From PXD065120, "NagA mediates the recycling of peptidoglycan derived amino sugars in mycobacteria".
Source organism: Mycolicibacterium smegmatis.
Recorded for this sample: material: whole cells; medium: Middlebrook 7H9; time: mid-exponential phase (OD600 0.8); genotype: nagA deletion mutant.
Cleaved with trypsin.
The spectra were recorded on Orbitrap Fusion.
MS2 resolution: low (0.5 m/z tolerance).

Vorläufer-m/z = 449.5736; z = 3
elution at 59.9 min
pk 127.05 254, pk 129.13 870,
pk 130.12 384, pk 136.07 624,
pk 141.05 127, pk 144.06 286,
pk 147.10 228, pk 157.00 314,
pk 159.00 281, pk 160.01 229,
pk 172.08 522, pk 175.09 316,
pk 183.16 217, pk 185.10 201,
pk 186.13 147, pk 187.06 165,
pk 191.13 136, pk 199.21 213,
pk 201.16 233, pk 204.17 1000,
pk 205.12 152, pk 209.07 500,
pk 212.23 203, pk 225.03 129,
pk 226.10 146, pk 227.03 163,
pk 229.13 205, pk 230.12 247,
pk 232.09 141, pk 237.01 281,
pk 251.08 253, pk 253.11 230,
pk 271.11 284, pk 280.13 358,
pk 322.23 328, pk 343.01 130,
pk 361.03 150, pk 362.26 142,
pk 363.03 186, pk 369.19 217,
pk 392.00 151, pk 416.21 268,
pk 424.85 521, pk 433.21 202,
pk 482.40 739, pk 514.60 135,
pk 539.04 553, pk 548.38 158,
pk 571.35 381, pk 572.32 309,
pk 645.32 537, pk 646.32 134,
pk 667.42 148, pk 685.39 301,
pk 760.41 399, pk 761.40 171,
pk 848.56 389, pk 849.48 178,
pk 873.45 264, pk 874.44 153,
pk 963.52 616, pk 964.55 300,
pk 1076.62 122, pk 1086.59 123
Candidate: NGVLDYLRPDGK
Estimated confidence: 0.99
Precursor mass error: -0.0 ppm | Intensity explained: 46% | Bonds covered: 8 of 11 | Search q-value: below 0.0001 | Protein's organism: Mycolicibacterium smegmatis | Residues the ladder does not order: N1-G2, L7-R8, P9-D10
What each peak is:
147.10,y1
204.17,y2
416.21,y4
685.39,y6
848.56,y7
424.85,y7++
963.52,y8
482.40,y8++
322.23,y8+++
1076.62,y9
539.04,y9++
172.08,b2
271.11,b3
129.13,y1-H2O
667.42,y6-H2O
253.11,b3-H2O
144.06,a2
136.07,imm Y
849.48,y7 iso1
964.55,y8 iso1